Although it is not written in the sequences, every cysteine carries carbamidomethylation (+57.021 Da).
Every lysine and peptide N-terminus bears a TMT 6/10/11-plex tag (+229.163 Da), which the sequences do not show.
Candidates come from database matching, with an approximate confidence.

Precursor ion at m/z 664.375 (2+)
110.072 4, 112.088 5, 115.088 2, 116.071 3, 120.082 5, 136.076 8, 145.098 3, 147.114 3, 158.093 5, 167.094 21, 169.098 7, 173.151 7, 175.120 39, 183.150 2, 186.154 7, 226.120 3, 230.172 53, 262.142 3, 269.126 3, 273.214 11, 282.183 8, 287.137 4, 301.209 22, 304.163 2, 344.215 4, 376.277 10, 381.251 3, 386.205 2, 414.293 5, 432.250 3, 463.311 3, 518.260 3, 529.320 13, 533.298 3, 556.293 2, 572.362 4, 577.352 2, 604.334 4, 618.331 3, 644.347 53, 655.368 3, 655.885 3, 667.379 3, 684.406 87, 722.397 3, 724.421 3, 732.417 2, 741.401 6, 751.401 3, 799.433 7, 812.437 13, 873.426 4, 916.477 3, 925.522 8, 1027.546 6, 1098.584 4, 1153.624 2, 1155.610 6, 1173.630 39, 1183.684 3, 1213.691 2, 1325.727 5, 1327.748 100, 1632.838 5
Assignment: AIDDPALVER
Posterior probability: 99%
Modifications: only the fixed ones
Molecular formula: C55[13C]4H99N14[15N]O19
Bonds covered: 9 of 9
Protein: Adenine deaminase (H16_A1014, Q0KCW5)
Location: 228-237
Taxon: Cupriavidus necator
Fragment assignments:
110.072 4 n/a, 112.088 5 imm(R-NH3), 115.088 2 n/a, 116.071 3 n/a, 120.082 5 n/a, 136.076 8 n/a, 145.098 3 n/a, 147.114 3 n/a, 158.093 5 y1-NH3, 167.094 21 n/a, 169.098 7 int(PA), 173.151 7 n/a, 175.120 39 y1, 183.150 2 n/a, 186.154 7 n/a, 226.120 3 n/a, 230.172 53 cleaved tag, 262.142 3 n/a, 269.126 3 n/a, 273.214 11 a1, 282.183 8 int(PAL), 287.137 4 y2-NH3, 301.209 22 b1, 304.163 2 y2, 344.215 4 n/a, 376.277 10 n/a, 381.251 3 int(PALV), 386.205 2 y3-NH3, 414.293 5 b2, 432.250 3 n/a, 463.311 3 n/a, 518.260 3 n/a, 529.320 13 b3, 533.298 3 n/a, 556.293 2 n/a, 572.362 4 n/a, 577.352 2 n/a, 604.334 4 n/a, 618.331 3 n/a, 644.347 53 b4, 655.368 3 precursor-H2O 2+, 655.885 3 n/a, 667.379 3 y6-NH3, 684.406 87 y6, 722.397 3 n/a, 724.421 3 n/a, 732.417 2 n/a, 741.401 6 b5, 751.401 3 n/a, 799.433 7 y7, 812.437 13 b6, 873.426 4 n/a, 916.477 3 n/a, 925.522 8 b7, 1027.546 6 y9, 1098.584 4 n/a, 1153.624 2 b9, 1155.610 6 n/a, 1173.630 39 n/a, 1183.684 3 n/a, 1213.691 2 n/a, 1325.727 5 n/a, 1327.748 100 precursor, 1632.838 5 n/a

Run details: Origin (species): Cupriavidus necator H16. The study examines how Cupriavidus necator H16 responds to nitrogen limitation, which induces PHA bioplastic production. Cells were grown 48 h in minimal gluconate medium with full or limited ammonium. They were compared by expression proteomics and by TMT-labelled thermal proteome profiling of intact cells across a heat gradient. Experimental condition: strain: H16; material: cells. The proteins underwent trypsin digestion. Measured on Q Exactive. Where isotope peaks gave a fragment's charge, it was converted to its singly charged m/z.